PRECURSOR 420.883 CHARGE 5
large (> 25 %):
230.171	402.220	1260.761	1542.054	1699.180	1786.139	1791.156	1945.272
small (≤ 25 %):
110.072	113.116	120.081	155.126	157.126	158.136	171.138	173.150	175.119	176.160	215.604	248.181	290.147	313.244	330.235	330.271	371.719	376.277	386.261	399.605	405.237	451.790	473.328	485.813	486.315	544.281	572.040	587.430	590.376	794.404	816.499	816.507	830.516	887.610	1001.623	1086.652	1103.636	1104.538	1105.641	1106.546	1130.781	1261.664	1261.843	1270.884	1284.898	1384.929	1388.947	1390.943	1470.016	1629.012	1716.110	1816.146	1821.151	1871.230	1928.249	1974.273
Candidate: (+229.16)-GDPK(+229.16)K(+229.16)PK(+229.16)GK(+229.16)
Confidence: 90%
Calculated monoisotopic mass: 2099.3805 Da
Explained intensity: 24%
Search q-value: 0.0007
From protein: High mobility group protein B3 (HMGB3, O15347)
Location: 4-12
Neutral mass: 2099.379 Da
Stretches of unproven order: G1-D2, P3-K5, P6-G8
Peaks accounted for: whole tag (230.17), y1 (376.28), b2 (402.22), y4 (887.61), y7 (1699.18)

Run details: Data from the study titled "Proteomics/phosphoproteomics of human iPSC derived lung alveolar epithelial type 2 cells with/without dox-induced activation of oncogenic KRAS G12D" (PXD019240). This one is from Homo sapiens. Recorded for this sample: strain: iPSC line with NKX2-1 GFP and SFTPC tdTomato reporters; material: iPSC-derived alveolar epithelial type 2 cells; genotype: doxycycline-inducible KRAS G12D in AAVS1; extract: whole proteome; tmt mix: doxycycline vs vehicle. Digest: trypsin. The experiment used Q Exactive HF-X as its mass spectrometer. Peaks come from MaxQuant's processed lists, in which most multiply charged fragments are given as 1+.